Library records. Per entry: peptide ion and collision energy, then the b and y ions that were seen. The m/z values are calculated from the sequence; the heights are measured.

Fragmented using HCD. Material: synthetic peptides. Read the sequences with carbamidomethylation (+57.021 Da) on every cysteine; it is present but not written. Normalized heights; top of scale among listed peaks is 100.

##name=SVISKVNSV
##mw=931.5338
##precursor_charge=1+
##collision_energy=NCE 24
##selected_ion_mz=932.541
Peak m/z | Rel. Int. | label
300.192 | 6 | b3
387.224 | 19 | b4
515.319 | 31 | b5
546.325 | 17 | y5
614.387 | 100 | b6
633.357 | 40 | y6
728.430 | 62 | b7
746.441 | 20 | y7
815.462 | 50 | b8
END

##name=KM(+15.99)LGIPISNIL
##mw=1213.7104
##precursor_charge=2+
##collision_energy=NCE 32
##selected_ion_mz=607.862
Peak m/z | Rel. Int. | label
132.102 | 4 | y1
245.186 | 13 | y2
276.138 | 3 | b2
280.167 | 6 | b5 2+
328.694 | 34 | b6 2+
359.229 | 1 | y3
385.236 | 5 | b7 2+
389.222 | 4 | b3
428.752 | 5 | b8 2+
446.243 | 6 | b4
485.773 | 5 | b9 2+
542.315 | 14 | b10 2+
559.327 | 100 | b5
656.398 | 25 | y6
769.464 | 30 | b7
856.496 | 13 | b8
970.539 | 83 | b9
1083.623 | 4 | b10
END

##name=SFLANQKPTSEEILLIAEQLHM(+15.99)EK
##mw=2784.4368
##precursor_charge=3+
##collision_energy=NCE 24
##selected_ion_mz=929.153
Peak m/z | Rel. Int. | label
423.191 | 33 | y3
560.250 | 67 | y4
666.825 | 100 | b12 2+
723.367 | 100 | b13 2+
779.909 | 100 | b14 2+
836.451 | 67 | b15 2+
892.993 | 33 | b16 2+
930.435 | 67 | y7
999.017 | 100 | y17 2+
1001.472 | 100 | y8
1063.064 | 33 | y18 2+
1114.556 | 67 | y9
1227.640 | 33 | y10
END

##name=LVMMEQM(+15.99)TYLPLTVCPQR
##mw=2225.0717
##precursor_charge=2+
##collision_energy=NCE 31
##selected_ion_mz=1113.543
Peak m/z | Rel. Int. | label
175.119 | 4 | y1
213.160 | 11 | b2
344.200 | 10 | b3
400.230 | 14 | y3
560.261 | 20 | y4
659.329 | 7 | y5
732.342 | 3 | b6
760.377 | 10 | y6
873.461 | 2 | y7
879.377 | 2 | b7
970.514 | 100 | y8
980.425 | 2 | b8
1083.598 | 28 | y9
1143.488 | 2 | b9
1246.661 | 14 | y10
1256.572 | 2 | b10
1347.709 | 12 | y11
1494.744 | 4 | y12
1751.845 | 2 | y14
END

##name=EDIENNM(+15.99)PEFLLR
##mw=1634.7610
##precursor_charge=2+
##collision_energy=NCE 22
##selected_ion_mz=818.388
Peak m/z | Rel. Int. | label
175.119 | 21 | y1
245.077 | 11 | b2
288.203 | 17 | y2
358.161 | 10 | b3
401.287 | 20 | y3
487.203 | 9 | b4
548.355 | 12 | y4
575.290 | 8 | y9 2+
601.246 | 4 | b5
639.811 | 11 | y10 2+
677.398 | 2 | y5
696.353 | 16 | y11 2+
715.289 | 5 | b6
753.867 | 1 | y12 2+
774.451 | 100 | y6
862.325 | 21 | b7
921.486 | 20 | y7
1035.529 | 18 | y8
1088.420 | 3 | b9
1149.572 | 27 | y9
1235.489 | 3 | b10
1278.615 | 17 | y10
1348.573 | 3 | b11
1461.657 | 4 | b12
END

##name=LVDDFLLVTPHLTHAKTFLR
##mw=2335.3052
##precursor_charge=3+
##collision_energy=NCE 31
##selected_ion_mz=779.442
Peak m/z | Rel. Int. | label
175.119 | 13 | y1
213.160 | 32 | b2
328.187 | 3 | b3
443.214 | 13 | b4
536.319 | 3 | y4
590.282 | 9 | b5
612.354 | 30 | y10 2+
660.880 | 100 | y11 2+
703.366 | 10 | b6
711.404 | 36 | y12 2+
735.451 | 7 | y6
760.938 | 29 | y13 2+
817.480 | 53 | y14 2+
872.510 | 12 | y7
874.023 | 40 | y15 2+
947.557 | 12 | y16 2+
973.558 | 25 | y8
1005.070 | 8 | y17 2+
1062.584 | 35 | y18 2+
1086.642 | 14 | y9
1223.701 | 9 | y10
1320.754 | 27 | y11
1421.801 | 11 | y12
END

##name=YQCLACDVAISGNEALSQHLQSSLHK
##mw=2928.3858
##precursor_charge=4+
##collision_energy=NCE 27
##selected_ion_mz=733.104
Peak m/z | Rel. Int. | label
147.113 | 1 | y1
284.172 | 4 | y2
292.129 | 7 | b2
452.160 | 6 | b3
565.244 | 8 | b4
571.320 | 4 | y5
579.296 | 2 | y16 3+
582.810 | 6 | y10 2+
616.990 | 6 | y17 3+
636.281 | 12 | b5
639.352 | 8 | y11 2+
640.669 | 1 | y18 3+
674.870 | 13 | y12 2+
699.378 | 3 | y6
739.392 | 6 | y13 2+
796.413 | 10 | y14 2+
812.462 | 3 | y7
824.924 | 51 | y15 2+
868.440 | 100 | y16 2+
911.339 | 34 | b7
924.982 | 42 | y17 2+
949.521 | 5 | y8
960.500 | 40 | y18 2+
1010.407 | 9 | b8
1067.548 | 2 | y20 2+
1077.580 | 1 | y9
1081.444 | 21 | b9
1164.612 | 5 | y10
1194.528 | 1 | b10
1277.696 | 2 | y11
1348.733 | 1 | y12
END

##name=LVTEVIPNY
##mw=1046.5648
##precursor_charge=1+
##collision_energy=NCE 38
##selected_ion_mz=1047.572
Peak m/z | Rel. Int. | label
182.081 | 5 | y1
213.160 | 100 | b2
296.124 | 35 | y2
314.207 | 44 | b3
393.177 | 51 | y3
443.250 | 94 | b4
506.261 | 3 | y4
542.318 | 9 | b5
END

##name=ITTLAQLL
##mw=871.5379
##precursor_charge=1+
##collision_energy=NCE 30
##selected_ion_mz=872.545
Peak m/z | Rel. Int. | label
132.102 | 27 | y1
215.139 | 82 | b2
316.187 | 82 | b3
429.271 | 45 | b4
500.308 | 59 | b5
628.366 | 100 | b6
741.451 | 61 | b7
END

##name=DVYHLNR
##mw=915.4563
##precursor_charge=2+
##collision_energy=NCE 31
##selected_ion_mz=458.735
Peak m/z | Rel. Int. | label
175.119 | 19 | y1
215.103 | 25 | b2
270.156 | 89 | y4 2+
289.162 | 22 | y2
351.688 | 75 | y5 2+
401.222 | 10 | y6 2+
402.246 | 79 | y3
515.225 | 7 | b4
539.305 | 100 | y4
628.309 | 2 | b5
702.368 | 86 | y5
742.352 | 1 | b6
END

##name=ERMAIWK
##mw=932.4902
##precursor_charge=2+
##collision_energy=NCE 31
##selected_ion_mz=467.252
Peak m/z | Rel. Int. | label
147.113 | 39 | y1
286.151 | 4 | b2
333.192 | 27 | y2
394.200 | 3 | b6 2+
402.731 | 10 | y6 2+
417.191 | 3 | b3
446.276 | 2 | y3
488.229 | 27 | b4
517.313 | 1 | y4
601.313 | 100 | b5
648.354 | 3 | y5
787.392 | 38 | b6
END

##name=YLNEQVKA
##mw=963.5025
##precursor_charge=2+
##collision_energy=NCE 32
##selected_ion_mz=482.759
Peak m/z | Rel. Int. | label
218.150 | 29 | y2
277.155 | 22 | b2
317.218 | 12 | y3
391.198 | 5 | b3
401.227 | 2 | y7 2+
445.277 | 10 | y4
520.240 | 5 | b4
574.320 | 11 | y5
648.299 | 2 | b5
688.362 | 100 | y6
747.367 | 2 | b6
801.446 | 35 | y7
END

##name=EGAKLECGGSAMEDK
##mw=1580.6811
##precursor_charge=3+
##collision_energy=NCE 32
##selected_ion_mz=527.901
Peak m/z | Rel. Int. | label
147.113 | 39 | y1
187.071 | 11 | b2
262.140 | 65 | y2
297.134 | 4 | y5 2+
391.182 | 41 | y3
477.686 | 13 | y9 2+
499.287 | 4 | b5
522.223 | 100 | y4
593.260 | 83 | y5
662.797 | 4 | y12 2+
680.292 | 63 | y6
698.316 | 5 | y13 2+
737.313 | 53 | y7
794.335 | 91 | y8
954.366 | 15 | y9
1196.492 | 3 | y11
END

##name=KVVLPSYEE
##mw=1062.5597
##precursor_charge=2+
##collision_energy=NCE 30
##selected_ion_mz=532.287
Peak m/z | Rel. Int. | label
148.060 | 100 | y1
228.171 | 5 | b2
277.103 | 22 | y2
327.239 | 26 | b3
440.166 | 11 | y3
440.323 | 80 | b4
527.198 | 5 | y4
537.376 | 6 | b5
624.251 | 87 | y5
624.408 | 40 | b6
737.335 | 20 | y6
787.471 | 63 | b7
836.404 | 5 | y7
916.514 | 40 | b8
END